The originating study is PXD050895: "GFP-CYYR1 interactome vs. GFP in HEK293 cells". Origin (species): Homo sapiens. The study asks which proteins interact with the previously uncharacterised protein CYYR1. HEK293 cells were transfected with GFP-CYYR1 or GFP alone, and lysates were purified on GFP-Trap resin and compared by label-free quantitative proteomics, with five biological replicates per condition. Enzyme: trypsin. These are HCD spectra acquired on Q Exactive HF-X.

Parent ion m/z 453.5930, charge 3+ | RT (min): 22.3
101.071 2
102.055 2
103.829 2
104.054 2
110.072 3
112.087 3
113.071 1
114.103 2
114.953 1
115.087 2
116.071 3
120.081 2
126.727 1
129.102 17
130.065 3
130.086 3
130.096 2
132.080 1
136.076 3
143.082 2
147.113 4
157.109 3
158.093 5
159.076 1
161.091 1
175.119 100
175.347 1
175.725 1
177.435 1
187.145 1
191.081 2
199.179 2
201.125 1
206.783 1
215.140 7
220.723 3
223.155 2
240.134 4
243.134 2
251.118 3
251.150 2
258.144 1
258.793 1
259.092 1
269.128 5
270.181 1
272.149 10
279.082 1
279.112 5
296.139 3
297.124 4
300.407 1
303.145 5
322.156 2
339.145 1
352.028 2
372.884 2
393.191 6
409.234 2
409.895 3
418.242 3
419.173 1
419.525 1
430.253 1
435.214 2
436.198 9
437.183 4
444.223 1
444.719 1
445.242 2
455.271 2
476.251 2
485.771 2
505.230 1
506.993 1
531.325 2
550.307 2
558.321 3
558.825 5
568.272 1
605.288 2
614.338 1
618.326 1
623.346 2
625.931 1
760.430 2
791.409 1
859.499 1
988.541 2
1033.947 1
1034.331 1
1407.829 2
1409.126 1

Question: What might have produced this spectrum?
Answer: LEKEVTQIKDR, confident

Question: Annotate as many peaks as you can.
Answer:
m/z 175.119: y1
m/z 215.140: a2
m/z 158.093: y1-NH3
m/z 558.825: y9(2+)
m/z 240.134: int EK-H2O
m/z 112.087: R-NH3 immonium
m/z 157.109: y1-H2O
m/z 418.242: y3
m/z 102.055: E immonium
m/z 243.134: b2
m/z 531.325: y4
m/z 623.346: y10(2+)
m/z 760.430: y6
m/z 485.771: y8-H2O(2+)
m/z 372.884: y9(3+)
m/z 101.071: Q immonium
m/z 988.541: y8
m/z 550.307: y9-NH3(2+)
m/z 614.338: y10-H2O(2+)
m/z 258.144: int EK
m/z 201.125: int VT
m/z 859.499: y7
m/z 430.253: y7(2+)